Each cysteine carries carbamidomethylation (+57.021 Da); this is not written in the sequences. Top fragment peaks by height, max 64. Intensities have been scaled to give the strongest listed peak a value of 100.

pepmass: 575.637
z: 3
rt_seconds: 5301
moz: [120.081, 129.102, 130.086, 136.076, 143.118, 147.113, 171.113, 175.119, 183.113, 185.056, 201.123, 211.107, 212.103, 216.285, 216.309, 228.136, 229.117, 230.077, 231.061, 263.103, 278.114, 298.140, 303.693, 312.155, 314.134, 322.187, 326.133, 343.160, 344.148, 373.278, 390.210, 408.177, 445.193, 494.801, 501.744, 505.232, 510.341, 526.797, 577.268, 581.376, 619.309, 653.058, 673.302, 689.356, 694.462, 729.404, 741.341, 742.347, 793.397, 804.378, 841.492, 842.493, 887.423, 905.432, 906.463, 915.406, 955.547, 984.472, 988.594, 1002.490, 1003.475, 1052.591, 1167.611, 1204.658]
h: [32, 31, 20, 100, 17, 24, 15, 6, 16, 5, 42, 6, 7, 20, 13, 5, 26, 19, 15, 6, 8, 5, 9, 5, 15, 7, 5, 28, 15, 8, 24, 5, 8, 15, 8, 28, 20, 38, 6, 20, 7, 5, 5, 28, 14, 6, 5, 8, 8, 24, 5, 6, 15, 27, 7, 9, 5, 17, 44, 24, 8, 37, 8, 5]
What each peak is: 147.11: y1, 373.28: y3, 510.34: y4, 581.38: y5, 694.46: y6, 841.49: y7, 955.55: y8, 1052.59: y9, 526.80: y9++, 1167.61: y10, 228.14: b2, 343.16: b3, 129.10: y1-H2O, 130.09: y1-NH3, 988.59: y9-CH4SO, 494.80: y9-CH4SO++, 1204.66: y11-CH4SO, 211.11: b2-NH3, 326.13: b3-NH3, 314.13: TDP internal, 322.19: LAH internal, 445.19: DLTD internal, 842.49: y7 isotope
Leading candidate: INDLTDPNM[Oxidation]LAHLLK isolated at M+1 0.50; else IN[Deamidated]DLTDPNM[Oxidation]LAHLLK 0.30; else anything else 0.20

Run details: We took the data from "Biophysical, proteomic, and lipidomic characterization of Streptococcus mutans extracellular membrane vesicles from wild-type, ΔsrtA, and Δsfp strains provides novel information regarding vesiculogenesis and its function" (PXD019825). The sample originates from Streptococcus mutans serotype C. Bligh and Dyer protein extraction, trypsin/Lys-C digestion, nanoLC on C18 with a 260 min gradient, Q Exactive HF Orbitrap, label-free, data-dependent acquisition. Experimental condition: material: cytoplasmic membrane; medium: Terleckyj defined medium; genotype: sfp deletion. The protease used was trypsin. Spectrometer: Q Exactive HF.